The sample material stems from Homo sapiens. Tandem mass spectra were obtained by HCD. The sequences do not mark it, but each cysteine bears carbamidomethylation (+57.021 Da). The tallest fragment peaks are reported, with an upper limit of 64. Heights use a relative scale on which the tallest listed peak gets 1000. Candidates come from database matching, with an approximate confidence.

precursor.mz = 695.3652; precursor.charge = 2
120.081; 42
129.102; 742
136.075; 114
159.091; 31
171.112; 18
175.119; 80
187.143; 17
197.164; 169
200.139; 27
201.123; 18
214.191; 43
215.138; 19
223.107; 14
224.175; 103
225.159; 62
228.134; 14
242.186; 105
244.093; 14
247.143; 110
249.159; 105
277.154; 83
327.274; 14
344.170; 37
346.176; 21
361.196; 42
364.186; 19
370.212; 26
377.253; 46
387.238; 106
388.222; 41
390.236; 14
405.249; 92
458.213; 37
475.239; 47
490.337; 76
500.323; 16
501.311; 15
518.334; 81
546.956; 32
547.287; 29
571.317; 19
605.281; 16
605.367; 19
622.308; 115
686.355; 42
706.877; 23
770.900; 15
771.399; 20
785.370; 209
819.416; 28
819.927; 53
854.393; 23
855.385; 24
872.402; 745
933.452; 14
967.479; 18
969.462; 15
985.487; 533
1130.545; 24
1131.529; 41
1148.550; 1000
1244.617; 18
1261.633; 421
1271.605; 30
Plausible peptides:
  KLYLSYFNWR (99%)
Mods: none
Formula: C69H96N16O15
Precursor error: -5.9 ppm
Cleavages seen: 9 of 9
Source protein: 4-galactosyl-N-acetylglucosaminide 3-alpha-L-fucosyltransferase 9 (FUT9, Q9Y231)
Position in protein: 310-319
Peak identities: 120.081 imm F | 136.075 imm Y | 159.091 imm W | 175.119 y1 | 201.123 internal-LS | 214.191 a2 | 224.175 b2-H2O | 225.159 b2-NH3 | 242.186 b2 | 249.159 internal-LY-CO | 277.154 internal-LY | 344.170 y2-NH3 | 346.176 internal-YLS-H2O | 361.196 y2 | 364.186 internal-YLS | 377.253 a3 | 387.238 b3-H2O | 388.222 b3-NH3 | 390.236 internal-LYL | 405.249 b3 | 458.213 y3-NH3 | 475.239 y3 | 490.337 a4 | 500.323 b4-H2O | 518.334 b4 | 605.281 y4-NH3 | 605.367 b5 | 622.308 y4 | 686.355 parent-H2O 2+ | 785.370 y5 | 854.393 y6-H2O | 872.402 y6 | 967.479 y7-H2O | 985.487 y7 | 1130.545 y8-H2O | 1131.529 y8-NH3 | 1148.550 y8 | 1244.617 y9-NH3 | 1261.633 y9